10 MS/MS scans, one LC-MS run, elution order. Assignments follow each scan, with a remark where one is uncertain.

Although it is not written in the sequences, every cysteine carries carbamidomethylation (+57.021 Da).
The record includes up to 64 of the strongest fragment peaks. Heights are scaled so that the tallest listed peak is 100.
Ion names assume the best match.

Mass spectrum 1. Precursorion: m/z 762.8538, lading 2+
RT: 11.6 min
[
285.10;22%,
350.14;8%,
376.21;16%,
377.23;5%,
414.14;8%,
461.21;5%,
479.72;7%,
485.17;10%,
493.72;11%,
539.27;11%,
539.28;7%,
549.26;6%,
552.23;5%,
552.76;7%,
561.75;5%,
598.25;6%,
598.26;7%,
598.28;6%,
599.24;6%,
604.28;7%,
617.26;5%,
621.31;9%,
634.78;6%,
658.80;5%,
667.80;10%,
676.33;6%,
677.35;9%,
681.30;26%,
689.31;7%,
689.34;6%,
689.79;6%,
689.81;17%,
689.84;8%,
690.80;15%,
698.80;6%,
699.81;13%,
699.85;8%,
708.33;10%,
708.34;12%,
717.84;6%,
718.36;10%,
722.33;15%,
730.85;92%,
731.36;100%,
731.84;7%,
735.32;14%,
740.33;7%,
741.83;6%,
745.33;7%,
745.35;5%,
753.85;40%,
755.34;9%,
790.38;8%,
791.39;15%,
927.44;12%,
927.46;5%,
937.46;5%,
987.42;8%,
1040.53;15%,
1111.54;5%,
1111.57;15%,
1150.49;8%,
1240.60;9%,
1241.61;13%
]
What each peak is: 376.21 (y3 +TQK); 539.28 (y4 +Y); 676.33 (y5 +H); 790.38 (y6 +N); 927.44 (y7 +H); 1040.53 (y8 +L); 1111.57 (y9 +A); 1240.60 (y10 +E); 689.34 (y11++ +H); 285.10 (b2 +M(ox)H); 414.14 (b3 +E); 485.17 (b4 +A); 598.26 (b5 +L); 735.32 (b6 +H); 493.72 (b8++ +NH); 689.81 (b11++ +YTQ); 350.14 (b3-CH4SO); 617.26 (b10-NH3++); 681.30 (b11-NH3++); 730.85 (precursor-CH4SO++); 753.85 (precursor-H2O++); 552.23 (internal HNHY); 689.84 (y11++ 13C); 731.36 (precursor-CH4SO++ 13C); 1241.61 (y10 13C)
Proposed peptide: M(ox)HEALHNHYTQK (0.98)
Monoisotopic mass: 1523.6939 Da; Share of listed intensity explained: 61%

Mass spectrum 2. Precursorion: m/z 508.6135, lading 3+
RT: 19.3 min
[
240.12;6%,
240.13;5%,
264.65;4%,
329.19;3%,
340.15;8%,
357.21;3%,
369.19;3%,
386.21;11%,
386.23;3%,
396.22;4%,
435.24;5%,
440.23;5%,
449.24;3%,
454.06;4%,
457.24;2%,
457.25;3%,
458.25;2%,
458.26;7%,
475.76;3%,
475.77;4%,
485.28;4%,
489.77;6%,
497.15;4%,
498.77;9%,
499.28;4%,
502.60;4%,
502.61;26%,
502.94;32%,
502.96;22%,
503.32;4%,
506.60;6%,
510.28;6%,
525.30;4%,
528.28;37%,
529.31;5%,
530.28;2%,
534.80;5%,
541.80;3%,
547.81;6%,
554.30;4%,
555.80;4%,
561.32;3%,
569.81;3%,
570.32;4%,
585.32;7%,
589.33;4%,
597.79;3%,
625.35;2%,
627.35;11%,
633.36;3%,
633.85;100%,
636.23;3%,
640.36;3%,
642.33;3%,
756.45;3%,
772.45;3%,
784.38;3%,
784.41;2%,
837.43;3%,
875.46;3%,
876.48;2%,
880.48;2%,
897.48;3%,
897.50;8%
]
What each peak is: none
Proposed peptide: unknown

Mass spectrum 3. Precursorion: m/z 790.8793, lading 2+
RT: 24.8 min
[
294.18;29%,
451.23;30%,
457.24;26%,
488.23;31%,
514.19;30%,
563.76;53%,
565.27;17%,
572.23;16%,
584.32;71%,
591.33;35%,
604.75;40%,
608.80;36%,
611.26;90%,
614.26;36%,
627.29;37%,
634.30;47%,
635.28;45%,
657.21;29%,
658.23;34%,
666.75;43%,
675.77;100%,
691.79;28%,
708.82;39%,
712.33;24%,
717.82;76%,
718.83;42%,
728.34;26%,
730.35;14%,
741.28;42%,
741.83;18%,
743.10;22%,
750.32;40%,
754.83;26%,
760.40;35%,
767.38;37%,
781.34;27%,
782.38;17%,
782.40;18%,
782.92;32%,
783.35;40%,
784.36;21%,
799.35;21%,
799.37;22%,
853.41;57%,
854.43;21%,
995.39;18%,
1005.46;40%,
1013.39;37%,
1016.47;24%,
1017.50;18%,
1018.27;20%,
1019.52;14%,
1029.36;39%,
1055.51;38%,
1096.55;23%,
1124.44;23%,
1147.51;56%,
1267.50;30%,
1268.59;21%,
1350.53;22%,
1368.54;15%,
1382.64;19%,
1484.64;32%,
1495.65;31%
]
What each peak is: 294.18 (y2 +FK); 457.24 (y3 +Y); 782.38 (y6 +SHT); 853.41 (y7 +A); 1016.47 (y8 +Y); 634.30 (y10++ +HN); 1382.64 (y11 +D); 451.23 (b4); 565.27 (b5 +N); 728.34 (b6 +Y); 799.37 (b7 +A); 717.82 (b12++); 1005.46 (b9-H2O); 635.28 (b11-H2O++); 708.82 (b12-H2O++)
Proposed peptide: VVDHNYASHTYFK (0.99)
Monoisotopic mass: 1579.7419 Da; Share of listed intensity explained: 24%

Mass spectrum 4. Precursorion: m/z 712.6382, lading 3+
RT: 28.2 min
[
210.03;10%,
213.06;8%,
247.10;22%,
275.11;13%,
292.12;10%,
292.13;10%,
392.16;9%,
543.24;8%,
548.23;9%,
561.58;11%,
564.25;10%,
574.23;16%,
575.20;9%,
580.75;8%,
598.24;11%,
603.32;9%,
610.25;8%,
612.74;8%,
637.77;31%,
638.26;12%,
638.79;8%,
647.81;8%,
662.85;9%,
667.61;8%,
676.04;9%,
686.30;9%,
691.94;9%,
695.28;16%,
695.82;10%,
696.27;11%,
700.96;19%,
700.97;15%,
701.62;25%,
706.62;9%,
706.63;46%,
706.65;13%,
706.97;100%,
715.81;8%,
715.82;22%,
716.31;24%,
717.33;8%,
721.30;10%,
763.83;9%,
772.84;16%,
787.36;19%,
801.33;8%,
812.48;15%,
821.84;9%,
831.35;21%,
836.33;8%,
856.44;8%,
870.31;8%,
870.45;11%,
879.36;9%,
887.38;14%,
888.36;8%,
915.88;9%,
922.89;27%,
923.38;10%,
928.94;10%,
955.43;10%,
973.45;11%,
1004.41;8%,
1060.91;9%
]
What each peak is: 686.30 (y6); 787.36 (y7 +T); 973.45 (y8 +W); 637.77 (y11++ +DGE); 715.82 (y13++ +GV); 772.84 (y14++ +N); 887.38 (y16++ +ND); 922.89 (y17++ +A); 1004.41 (y18++ +Y); 292.13 (b2 +QY); 955.43 (y8-H2O); 543.24 (y9-NH3++); 763.83 (y14-H2O++); 821.84 (y15-NH3++); 275.11 (b2-NH3); 574.23 (b5-H2O); 575.20 (b5-NH3); 706.63 (precursor-H2O+++); 706.97 (precursor-NH3+++)
Proposed peptide: QYANDNGVDGEWTHDDATK (0.75)

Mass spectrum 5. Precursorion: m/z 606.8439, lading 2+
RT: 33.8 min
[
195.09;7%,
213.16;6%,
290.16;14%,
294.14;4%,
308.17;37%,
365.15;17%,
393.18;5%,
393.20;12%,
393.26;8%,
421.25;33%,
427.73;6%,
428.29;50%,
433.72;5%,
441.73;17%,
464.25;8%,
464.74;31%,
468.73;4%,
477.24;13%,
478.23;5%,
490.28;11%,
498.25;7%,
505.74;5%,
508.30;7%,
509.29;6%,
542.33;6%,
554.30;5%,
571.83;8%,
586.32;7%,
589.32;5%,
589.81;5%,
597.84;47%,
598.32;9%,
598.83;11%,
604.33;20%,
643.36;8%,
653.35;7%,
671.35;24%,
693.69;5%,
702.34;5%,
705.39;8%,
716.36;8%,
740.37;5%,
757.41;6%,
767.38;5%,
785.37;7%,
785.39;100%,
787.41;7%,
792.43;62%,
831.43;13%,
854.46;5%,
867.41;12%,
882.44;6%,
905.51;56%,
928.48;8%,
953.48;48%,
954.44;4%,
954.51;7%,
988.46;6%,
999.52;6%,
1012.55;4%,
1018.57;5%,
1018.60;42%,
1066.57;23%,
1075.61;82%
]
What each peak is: 428.29 (y4); 542.33 (y5 +N); 671.35 (b5); 785.39 (b6 +N); 393.20 (b6++); 882.44 (b7 +P); 441.73 (b7++); 953.48 (b8 +A); 477.24 (b8++); 1066.57 (b9 +L); 954.51 (y8-NH3); 653.35 (b5-H2O); 767.38 (b6-H2O); 468.73 (b8-NH3++); 643.36 (a5); 597.84 (precursor-H2O++); 598.32 (precursor-NH3++)
Proposed peptide: (carb)-VVWKDNPALK (0.55)

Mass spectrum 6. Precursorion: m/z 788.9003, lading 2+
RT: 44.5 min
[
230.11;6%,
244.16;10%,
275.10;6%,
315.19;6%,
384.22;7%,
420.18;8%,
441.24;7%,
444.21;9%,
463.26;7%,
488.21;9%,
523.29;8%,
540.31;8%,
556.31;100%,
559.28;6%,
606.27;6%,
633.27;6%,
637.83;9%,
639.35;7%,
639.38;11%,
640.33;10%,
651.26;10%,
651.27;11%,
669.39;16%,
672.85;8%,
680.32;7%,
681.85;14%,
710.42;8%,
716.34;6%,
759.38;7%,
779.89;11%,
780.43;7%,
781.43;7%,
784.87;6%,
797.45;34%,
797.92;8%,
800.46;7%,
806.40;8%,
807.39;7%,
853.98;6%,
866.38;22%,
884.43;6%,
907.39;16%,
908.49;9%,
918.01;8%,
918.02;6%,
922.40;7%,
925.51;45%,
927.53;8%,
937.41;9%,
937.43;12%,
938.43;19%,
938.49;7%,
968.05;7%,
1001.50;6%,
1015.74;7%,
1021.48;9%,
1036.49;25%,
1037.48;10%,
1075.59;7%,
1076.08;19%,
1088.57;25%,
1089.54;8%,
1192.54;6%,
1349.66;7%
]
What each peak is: 866.38 (y7); 937.41 (y8 +A); 1036.49 (y9 +V); 441.24 (b4); 540.31 (b5 +V); 639.38 (b6 +V); 710.42 (b7 +A); 559.28 (y10-H2O++); 523.29 (b5-NH3); 779.89 (precursor-NH3++); 938.43 (y8 13C)
Proposed peptide: INVNVVAPGFCETR isolated at M+1 (0.70)

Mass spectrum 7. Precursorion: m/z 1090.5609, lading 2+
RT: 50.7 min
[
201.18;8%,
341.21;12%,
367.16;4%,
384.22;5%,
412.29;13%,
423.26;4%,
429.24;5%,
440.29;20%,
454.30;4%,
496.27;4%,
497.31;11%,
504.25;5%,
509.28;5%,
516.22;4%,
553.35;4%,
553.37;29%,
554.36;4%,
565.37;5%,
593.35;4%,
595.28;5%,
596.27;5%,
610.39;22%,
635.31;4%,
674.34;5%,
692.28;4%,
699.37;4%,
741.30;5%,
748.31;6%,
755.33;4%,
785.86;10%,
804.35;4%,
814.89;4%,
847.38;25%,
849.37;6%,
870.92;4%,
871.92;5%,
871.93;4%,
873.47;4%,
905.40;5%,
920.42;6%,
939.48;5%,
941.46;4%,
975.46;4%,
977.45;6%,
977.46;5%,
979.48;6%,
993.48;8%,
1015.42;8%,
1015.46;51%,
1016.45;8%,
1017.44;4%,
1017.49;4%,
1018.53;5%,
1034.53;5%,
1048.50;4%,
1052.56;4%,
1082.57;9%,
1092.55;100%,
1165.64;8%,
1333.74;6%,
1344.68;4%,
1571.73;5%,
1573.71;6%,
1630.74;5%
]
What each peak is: 504.25 (y5); 847.38 (y8 +PDM); 1015.46 (y10 +PA); 785.86 (y15++); 870.92 (y17++ +IG); 977.46 (y19++ +NV); 341.21 (b3 +IIN); 440.29 (b4 +V); 553.37 (b5 +I); 610.39 (b6 +G); 1052.56 (b10); 1165.64 (b11 +I); 1333.74 (b13 +PA); 423.26 (b4-NH3)
Proposed peptide: IINVIGPETDIPAPDMNTGGR (0.90)
Monoisotopic mass: 2179.0943 Da; Share of listed intensity explained: 36%

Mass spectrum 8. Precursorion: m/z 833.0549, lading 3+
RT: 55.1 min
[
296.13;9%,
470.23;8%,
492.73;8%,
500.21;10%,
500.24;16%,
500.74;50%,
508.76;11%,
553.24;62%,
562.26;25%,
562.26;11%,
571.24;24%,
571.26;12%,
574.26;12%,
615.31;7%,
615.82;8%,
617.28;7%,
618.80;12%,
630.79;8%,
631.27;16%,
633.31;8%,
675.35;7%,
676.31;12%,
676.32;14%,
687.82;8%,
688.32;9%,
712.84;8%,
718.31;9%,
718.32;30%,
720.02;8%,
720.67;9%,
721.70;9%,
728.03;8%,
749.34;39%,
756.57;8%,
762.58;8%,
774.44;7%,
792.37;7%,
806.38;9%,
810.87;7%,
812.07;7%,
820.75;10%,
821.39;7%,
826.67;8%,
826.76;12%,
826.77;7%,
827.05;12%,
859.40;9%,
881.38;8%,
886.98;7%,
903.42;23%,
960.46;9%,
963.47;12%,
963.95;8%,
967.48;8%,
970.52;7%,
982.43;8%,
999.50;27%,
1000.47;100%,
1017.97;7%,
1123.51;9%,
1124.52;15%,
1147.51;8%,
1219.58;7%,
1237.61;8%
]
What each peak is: 562.26 (y4); 903.42 (y7 +NLN); 1000.47 (y8 +P); 500.74 (y8++); 1147.51 (y9 +M(ox)); 574.26 (y9++); 631.27 (y10++ +N); 687.82 (y11++ +L); 963.95 (y15++); 500.21 (b4); 571.24 (b5 +A); 718.32 (b6 +F); 881.38 (b7 +Y); 1123.51 (b9 +EI); 553.24 (b5-H2O); 1219.58 (b10-NH3); 827.05 (precursor-H2O+++); 688.32 (y11++ 13C)
Proposed peptide: EQQNAFYEILNM(ox)PNLNEEQ(deam)R (0.60); EQQNAFYEILNM(ox)PNLN(deam)EEQR (0.20); EQQNAFYEILNM(ox)PN(deam)LNEEQR (0.15)

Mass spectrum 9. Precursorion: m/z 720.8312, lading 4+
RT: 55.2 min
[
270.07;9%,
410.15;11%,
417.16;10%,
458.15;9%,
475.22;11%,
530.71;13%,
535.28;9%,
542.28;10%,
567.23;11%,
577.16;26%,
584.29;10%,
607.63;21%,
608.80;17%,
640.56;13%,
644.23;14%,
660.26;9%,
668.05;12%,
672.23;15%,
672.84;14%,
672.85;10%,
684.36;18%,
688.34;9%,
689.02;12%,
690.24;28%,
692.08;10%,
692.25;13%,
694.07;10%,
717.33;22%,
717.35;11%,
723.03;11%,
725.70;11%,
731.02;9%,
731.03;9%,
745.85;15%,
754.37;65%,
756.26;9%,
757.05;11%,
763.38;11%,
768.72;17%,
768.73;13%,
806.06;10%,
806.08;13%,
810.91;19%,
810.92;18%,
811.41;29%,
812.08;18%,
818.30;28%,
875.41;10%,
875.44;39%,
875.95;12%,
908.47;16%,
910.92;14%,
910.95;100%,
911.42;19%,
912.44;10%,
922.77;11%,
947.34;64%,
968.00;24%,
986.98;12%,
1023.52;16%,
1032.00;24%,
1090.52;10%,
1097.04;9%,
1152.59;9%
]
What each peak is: 672.84 (y11++); 754.37 (y12++ +Y); 810.91 (y13++ +I); 875.44 (y14++ +E); 910.95 (y15++ +A); 607.63 (y15+++); 1032.00 (y17++ +EL); 688.34 (y17+++); 731.03 (y18+++ +Q); 1152.59 (y19++ +L); 768.73 (y19+++); 692.08 (y23++++); 577.16 (b5); 690.24 (b6 +L); 818.30 (b7 +Q); 947.34 (b8 +E); 745.85 (y12-NH3++); 1023.52 (y17-NH3++); 270.07 (b3-H2O); 672.23 (b6-H2O); 811.41 (y13++ 13C)
Proposed peptide: N(deam)GDCELQELAEIYEIRDHQFQGSK (0.85)
Monoisotopic mass: 2879.3032 Da; Share of listed intensity explained: 51%

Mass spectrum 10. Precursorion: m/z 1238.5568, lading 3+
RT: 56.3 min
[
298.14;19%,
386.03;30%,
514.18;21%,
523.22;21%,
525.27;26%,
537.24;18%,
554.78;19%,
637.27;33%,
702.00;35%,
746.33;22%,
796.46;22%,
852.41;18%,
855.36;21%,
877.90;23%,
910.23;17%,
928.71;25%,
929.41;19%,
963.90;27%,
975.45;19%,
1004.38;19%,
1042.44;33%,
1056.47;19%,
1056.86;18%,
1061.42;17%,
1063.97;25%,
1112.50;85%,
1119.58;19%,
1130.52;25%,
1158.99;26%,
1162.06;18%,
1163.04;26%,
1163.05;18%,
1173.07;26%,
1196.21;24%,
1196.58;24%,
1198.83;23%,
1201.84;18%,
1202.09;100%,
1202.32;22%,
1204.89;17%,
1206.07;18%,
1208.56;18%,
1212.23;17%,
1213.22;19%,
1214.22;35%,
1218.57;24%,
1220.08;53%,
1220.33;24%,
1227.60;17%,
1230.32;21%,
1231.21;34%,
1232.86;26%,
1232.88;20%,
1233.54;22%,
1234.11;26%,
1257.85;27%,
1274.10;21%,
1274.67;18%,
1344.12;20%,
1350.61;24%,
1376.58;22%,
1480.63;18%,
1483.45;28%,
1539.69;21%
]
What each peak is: 523.22 (y4); 637.27 (y5 +N); 1042.44 (y8 +NYQ); 1112.50 (b21++); 1162.06 (b22++ +V); 1232.88 (precursor-NH3+++)
Proposed peptide: MYFLTAHHCGM(ox)GTASTAASIVVYWNYQNSTCR (0.15); M(ox)YFLTAHHCGMGTASTAASIVVYWNYQNSTCR (0.10)

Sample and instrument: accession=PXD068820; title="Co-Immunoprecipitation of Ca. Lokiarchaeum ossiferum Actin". organism=Candidatus Lokiarchaeum ossiferum. The sample: material: formaldehyde-crosslinked cell lysate; treatment: IgG beads (control); extract: immunoprecipitation, on-bead digest. Protein cleavage by trypsin. These spectra were measured on timsTOF HT.